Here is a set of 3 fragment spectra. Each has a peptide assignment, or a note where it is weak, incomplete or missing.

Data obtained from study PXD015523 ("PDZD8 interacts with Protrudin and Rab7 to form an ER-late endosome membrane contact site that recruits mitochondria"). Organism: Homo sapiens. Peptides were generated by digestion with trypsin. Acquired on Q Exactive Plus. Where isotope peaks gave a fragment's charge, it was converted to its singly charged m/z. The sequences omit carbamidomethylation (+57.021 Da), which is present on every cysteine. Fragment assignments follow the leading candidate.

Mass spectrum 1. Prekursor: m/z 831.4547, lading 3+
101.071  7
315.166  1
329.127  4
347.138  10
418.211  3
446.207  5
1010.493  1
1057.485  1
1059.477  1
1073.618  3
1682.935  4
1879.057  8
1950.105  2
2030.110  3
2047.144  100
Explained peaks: 1682.935 [y16]; 1879.057 [y18]; 1950.105 [y19]; 2047.144 [y20]; 1073.618 [y21++]; 347.138 [b3]; 446.207 [b4]; 2030.110 [y20-NH3]; 329.127 [b3-H2O]; 418.211 [a4]; 315.166 [int SQV]; 101.071 [imm(Q)]
Rank 1: MSQVPAPVPLMSLR[+14.0157]TAPAANLASR
Match probability: 35%
Lower-ranked matches: something else (prob. 65%)
Precursor neutral mass: 2491.342 Da

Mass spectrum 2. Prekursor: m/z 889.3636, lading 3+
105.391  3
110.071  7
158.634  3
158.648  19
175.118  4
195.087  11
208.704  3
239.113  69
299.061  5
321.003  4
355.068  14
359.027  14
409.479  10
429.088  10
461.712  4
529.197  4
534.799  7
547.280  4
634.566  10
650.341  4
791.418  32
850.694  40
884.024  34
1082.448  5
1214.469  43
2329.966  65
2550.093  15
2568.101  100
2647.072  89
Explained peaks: 175.118 [y1]; 461.712 [y8++]; 1082.448 [y9]; 1214.469 [y22++]; 239.113 [b2]; 2329.966 [y22-H3PO4]; 110.071 [imm(H)]
Rank 1: HTPNTSDNEGSDTEVCGPNS[+79.9663]PSKR
Match probability: 40%
Lower-ranked matches: HTPNTSDNEGSDTEVCGPNSPS[+79.9663]KR (prob. 10%); something else (prob. 50%)
Precursor neutral mass: 2665.069 Da

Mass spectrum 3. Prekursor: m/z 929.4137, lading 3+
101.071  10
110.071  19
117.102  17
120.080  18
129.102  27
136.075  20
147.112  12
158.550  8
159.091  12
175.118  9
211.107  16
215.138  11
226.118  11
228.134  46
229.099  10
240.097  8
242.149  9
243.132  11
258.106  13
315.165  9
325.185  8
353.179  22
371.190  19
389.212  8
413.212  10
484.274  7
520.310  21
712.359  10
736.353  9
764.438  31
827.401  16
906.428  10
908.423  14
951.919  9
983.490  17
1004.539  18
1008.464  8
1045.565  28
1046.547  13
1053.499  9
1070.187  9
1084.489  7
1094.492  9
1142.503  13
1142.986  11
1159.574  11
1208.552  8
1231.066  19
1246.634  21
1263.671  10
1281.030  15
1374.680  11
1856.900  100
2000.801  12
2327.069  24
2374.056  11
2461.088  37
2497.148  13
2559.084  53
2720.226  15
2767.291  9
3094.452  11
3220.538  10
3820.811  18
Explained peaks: 147.112 [y1]; 413.212 [y3]; 712.359 [y6]; 2000.801 [y17]; 1142.503 [y20++]; 2559.084 [y23]; 228.134 [b2]; 315.165 [b3]; 129.102 [y1-H2O]; 951.919 [y17-H3PO4++]; 1008.464 [y18-H3PO4++]; 2461.088 [y23-H3PO4]; 1231.066 [y23-H3PO4++]; 211.107 [b2-NH3]; 101.071 [imm(Q)]; 110.071 [imm(H)]; 136.075 [imm(Y)]
Rank 1: VQSGMGLILQGYES[+79.9663]GSEEEGEIHEK
Match probability: 50%
Lower-ranked matches: VQSGMGLILQGYESGS[+79.9663]EEEGEIHEK (prob. 35%); something else (prob. 15%)
From protein: Serine/threonine-protein kinase PRP4 homolog (PRP4K, Q13523) | Precursor neutral mass: 2785.219 Da